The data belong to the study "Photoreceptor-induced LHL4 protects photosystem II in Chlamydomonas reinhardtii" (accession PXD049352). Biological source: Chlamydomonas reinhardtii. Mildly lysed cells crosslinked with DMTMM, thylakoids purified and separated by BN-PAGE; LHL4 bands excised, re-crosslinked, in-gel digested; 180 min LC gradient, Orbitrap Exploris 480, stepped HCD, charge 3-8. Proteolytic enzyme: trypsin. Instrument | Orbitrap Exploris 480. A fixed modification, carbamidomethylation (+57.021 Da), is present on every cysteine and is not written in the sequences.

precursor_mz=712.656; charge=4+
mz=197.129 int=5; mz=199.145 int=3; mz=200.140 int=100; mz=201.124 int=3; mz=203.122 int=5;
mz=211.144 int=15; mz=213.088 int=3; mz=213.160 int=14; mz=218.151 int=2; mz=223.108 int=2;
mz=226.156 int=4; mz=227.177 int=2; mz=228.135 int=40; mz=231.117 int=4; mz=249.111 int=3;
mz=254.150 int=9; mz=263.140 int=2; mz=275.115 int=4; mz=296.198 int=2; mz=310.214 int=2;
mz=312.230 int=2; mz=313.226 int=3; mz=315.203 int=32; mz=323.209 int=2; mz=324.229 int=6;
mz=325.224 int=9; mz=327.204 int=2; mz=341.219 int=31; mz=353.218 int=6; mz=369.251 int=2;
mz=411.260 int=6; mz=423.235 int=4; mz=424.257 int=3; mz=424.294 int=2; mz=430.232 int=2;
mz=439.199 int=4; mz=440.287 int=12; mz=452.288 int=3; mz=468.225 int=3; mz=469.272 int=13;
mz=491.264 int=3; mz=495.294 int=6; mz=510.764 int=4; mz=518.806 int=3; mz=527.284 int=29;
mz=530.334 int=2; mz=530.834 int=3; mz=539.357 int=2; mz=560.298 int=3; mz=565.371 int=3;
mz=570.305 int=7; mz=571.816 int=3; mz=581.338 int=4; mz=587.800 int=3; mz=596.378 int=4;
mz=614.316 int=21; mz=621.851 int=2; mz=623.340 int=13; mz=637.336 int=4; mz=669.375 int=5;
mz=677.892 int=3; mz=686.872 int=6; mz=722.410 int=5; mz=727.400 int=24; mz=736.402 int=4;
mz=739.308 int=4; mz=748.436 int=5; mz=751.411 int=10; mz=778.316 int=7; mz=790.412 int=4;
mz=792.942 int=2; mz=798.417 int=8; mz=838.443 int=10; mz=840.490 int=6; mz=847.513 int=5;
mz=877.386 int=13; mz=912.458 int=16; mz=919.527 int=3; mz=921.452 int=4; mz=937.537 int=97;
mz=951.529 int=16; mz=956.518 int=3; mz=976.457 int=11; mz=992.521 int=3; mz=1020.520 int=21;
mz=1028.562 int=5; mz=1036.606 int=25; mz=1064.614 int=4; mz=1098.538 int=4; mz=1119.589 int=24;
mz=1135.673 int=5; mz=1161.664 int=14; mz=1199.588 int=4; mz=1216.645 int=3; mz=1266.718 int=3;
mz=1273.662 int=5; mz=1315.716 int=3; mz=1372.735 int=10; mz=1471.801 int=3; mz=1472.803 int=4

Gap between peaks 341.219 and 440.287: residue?
Observed difference: 99.068. Matching residue: valine (V). Residue mass: 99.068.

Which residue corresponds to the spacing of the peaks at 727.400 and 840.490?
The gap is 113.090, which matches leucine or isoleucine (L/I), residue mass 113.084.

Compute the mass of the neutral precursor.
2846.595 Da, which is the difference m/z − 1.00728 multiplied by 4.

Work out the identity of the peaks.
197.13 = internal PV; 199.15 = internal VV; 200.14 = a(2); 201.12 = y(2)-17; 203.12 = internal MV-28; 211.14 = internal PI; 213.09 = internal PD; 213.16 = internal LV; 218.15 = y(2); 227.18 = internal IL; 228.14 = b(2); 231.12 = internal MV; 254.15 = internal VGP; 296.20 = internal VVP; 310.21 = internal VPI; 312.23 = internal LVV; 313.23 = a(3); 315.20 = y(3); 323.21 = b(3)-18; 324.23 = internal PIL; 341.22 = b(3); 353.22 = internal VVGP; 369.25 = internal LVVG; 411.26 = internal PILS; 430.23 = y(4); 440.29 = b(4); 469.27 = y(9)^2; 518.81 = y(10)^2; 527.28 = y(5); 539.36 = b(5); 596.38 = b(6); 614.32 = y(6); 623.34 = internal PILSPD; 727.40 = y(7); 751.41 = y(21)^3; 840.49 = y(8); 919.53 = y(9)-18; 937.54 = y(9); 951.53 = y(17)^2; 1028.56 = y(19)^2; 1036.61 = y(10); 1135.67 = y(11); 1266.72 = y(12)

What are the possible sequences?
1) NILVVGPVPGKKYSEMVVPILSPDPAK, 0.99

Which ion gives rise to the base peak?
The peak at m/z 200.140 is a(2): the first 2 residues (NI), charge 1+, minus CO.

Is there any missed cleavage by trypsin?
Missed after K11 and K12; count 2.